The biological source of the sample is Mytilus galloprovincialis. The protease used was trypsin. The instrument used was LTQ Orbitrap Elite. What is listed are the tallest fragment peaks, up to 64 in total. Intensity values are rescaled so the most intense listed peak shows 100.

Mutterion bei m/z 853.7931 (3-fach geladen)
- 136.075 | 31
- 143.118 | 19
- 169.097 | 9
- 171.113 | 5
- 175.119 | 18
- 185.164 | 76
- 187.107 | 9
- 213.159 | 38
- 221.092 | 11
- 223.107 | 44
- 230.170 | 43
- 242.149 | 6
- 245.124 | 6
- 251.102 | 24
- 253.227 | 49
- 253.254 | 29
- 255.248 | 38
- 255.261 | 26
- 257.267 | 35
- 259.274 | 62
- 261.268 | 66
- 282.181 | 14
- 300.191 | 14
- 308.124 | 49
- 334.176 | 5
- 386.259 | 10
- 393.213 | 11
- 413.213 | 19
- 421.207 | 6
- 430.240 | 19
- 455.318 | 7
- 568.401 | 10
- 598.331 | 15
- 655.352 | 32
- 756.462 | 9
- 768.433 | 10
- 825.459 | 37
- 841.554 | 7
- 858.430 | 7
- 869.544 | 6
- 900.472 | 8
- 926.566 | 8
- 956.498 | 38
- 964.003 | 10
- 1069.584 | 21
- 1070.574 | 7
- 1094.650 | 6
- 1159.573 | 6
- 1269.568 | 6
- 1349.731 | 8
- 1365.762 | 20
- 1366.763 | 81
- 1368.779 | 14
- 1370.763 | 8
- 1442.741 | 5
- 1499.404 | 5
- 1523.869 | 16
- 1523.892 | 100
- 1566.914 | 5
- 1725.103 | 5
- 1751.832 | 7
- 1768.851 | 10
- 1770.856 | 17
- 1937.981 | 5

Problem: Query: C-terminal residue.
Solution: R = arginine.

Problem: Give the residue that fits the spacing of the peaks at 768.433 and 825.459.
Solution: Taking the difference yields 57.026, in agreement with glycine (G), residue mass 57.021.

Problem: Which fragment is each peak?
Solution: [(175.12, "y1 +R"), (430.24, "y4 +PAS"), (598.33, "y6 +PA"), (655.35, "y7 +G"), (768.43, "y8 +I"), (825.46, "y9 +G"), (956.50, "y10 +M"), (1069.58, "y11 +I"), (1523.89, "y13 +PK[TMT6plex]"), (964.00, "y17^2"), (213.16, "b2 +LV"), (300.19, "b3 +S"), (245.12, "y2-NH3"), (413.21, "y4-NH3"), (282.18, "b3-H2O"), (185.16, "a2"), (242.15, "int. GIA"), (308.12, "int. SYG"), (334.18, "int. YGI"), (421.21, "int. SYGI"), (568.40, "int. PK[TMT6plex]I"), (756.46, "int. PK[TMT6plex]IMG"), (869.54, "int. PK[TMT6plex]IMGI"), (136.08, "imm Y"), (230.17, "cleaved tag")]

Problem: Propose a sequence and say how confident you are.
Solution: LVSYGIAGC[Carbamidomethyl]DPK[TMT6plex]IMGIGPAPASR, secure

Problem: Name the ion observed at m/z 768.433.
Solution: It is y8 at m/z 768.433: the last 8 residues (IGPAPASR), charge 1+.

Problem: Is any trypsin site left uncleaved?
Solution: It contains 1, located after K12.

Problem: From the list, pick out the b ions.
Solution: b2 and b3.

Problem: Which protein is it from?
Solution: Acetyl-CoA acyltransferase 2 (MGAL_10B023465, A0A8B6C5G7), residues 282 to 304; number of other genes with the same peptide: 1.